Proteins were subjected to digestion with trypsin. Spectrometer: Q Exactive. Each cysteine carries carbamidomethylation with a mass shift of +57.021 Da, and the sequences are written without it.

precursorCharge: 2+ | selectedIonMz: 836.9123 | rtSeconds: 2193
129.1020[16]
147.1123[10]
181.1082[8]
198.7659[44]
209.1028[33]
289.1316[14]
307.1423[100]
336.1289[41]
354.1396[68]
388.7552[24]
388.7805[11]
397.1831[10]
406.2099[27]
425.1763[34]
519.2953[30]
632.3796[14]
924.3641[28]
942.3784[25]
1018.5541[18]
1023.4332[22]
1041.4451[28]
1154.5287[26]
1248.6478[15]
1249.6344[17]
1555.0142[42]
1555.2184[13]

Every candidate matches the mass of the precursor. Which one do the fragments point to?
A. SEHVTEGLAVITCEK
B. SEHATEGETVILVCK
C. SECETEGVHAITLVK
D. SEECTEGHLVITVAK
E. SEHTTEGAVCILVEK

Candidate B.

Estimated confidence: 0.99
Identified fragments: {"129.1020": "y1-H2O", "147.1123": "y1", "181.1082": "HA-CO internal", "209.1028": "HA internal", "289.1316": "y2-H2O", "307.1423": "y2", "336.1289": "b3-H2O", "354.1396": "b3", "397.1831": "a4", "406.2099": "y3", "425.1763": "b4", "519.2953": "y4", "632.3796": "y5", "924.3641": "b9-H2O", "942.3784": "b9", "1018.5541": "y9", "1023.4332": "b10-H2O", "1041.4451": "b10", "1154.5287": "b11", "1248.6478": "y11"}